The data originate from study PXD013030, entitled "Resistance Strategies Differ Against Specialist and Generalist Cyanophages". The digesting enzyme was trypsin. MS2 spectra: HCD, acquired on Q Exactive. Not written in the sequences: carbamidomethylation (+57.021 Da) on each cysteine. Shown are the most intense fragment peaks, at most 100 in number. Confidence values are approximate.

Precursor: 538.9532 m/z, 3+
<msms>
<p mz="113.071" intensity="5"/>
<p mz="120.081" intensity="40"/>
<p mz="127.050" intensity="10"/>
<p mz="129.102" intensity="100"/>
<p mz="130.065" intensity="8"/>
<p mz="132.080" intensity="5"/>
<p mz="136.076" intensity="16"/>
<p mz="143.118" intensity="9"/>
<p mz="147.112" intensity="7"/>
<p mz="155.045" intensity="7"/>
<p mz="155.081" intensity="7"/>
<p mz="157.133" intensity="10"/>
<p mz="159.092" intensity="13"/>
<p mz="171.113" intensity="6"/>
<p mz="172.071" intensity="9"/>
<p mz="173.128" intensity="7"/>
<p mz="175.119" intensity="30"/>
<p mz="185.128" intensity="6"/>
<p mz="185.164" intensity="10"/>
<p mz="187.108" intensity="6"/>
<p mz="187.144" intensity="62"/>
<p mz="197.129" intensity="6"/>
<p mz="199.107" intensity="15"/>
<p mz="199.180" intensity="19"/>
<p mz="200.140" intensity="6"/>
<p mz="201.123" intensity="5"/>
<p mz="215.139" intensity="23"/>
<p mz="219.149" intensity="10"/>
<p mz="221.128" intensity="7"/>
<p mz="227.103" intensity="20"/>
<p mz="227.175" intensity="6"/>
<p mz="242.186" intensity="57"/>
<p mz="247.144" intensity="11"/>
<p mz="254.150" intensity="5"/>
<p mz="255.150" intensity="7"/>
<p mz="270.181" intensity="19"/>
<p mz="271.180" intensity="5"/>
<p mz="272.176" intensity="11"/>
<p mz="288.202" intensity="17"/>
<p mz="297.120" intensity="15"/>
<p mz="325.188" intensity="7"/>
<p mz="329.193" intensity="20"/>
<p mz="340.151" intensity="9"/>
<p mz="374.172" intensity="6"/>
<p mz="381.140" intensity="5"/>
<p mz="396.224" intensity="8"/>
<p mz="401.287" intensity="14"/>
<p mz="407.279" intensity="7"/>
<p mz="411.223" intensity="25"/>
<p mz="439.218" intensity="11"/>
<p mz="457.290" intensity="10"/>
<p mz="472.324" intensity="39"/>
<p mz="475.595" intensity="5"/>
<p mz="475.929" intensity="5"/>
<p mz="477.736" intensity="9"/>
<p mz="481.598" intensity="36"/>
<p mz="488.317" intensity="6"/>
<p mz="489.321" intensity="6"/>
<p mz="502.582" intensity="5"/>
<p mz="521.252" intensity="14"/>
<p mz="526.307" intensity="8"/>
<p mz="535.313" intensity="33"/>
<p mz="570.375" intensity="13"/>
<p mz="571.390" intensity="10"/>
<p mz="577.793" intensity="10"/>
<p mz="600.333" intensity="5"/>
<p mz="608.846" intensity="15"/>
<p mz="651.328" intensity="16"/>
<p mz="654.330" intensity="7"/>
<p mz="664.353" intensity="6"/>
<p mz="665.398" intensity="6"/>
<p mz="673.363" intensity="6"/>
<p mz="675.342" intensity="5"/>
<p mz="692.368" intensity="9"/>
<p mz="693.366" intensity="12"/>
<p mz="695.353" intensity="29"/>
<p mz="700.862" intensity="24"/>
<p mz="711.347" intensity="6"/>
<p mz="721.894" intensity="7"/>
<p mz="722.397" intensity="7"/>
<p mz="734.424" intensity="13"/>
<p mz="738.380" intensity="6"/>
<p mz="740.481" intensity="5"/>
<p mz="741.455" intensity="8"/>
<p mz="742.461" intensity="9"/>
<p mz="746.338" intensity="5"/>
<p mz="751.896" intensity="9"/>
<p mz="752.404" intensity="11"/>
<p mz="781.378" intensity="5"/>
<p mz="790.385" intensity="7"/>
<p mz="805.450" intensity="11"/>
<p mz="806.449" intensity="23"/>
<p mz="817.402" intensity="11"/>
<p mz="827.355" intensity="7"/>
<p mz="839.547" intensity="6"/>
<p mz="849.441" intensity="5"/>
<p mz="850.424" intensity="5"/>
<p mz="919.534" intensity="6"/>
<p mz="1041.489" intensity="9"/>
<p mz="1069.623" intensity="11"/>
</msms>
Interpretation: TIVFISHDLDEAVR
Confidence: confident
Mods: none; Molecular formula: C72H115N19O23; Calculated monoisotopic mass: 1613.8413 Da; Error: -2.2 ppm
Identified fragments: 175.119 (y1); 817.402 (y7); 477.736 (y8 2+); 1041.489 (y9); 521.252 (y9 2+); 577.793 (y10 2+); 651.328 (y11 2+); 700.862 (y12 2+); 215.139 (b2); 197.129 (b2-H2O); 187.144 (a2); 120.081 (imm(F))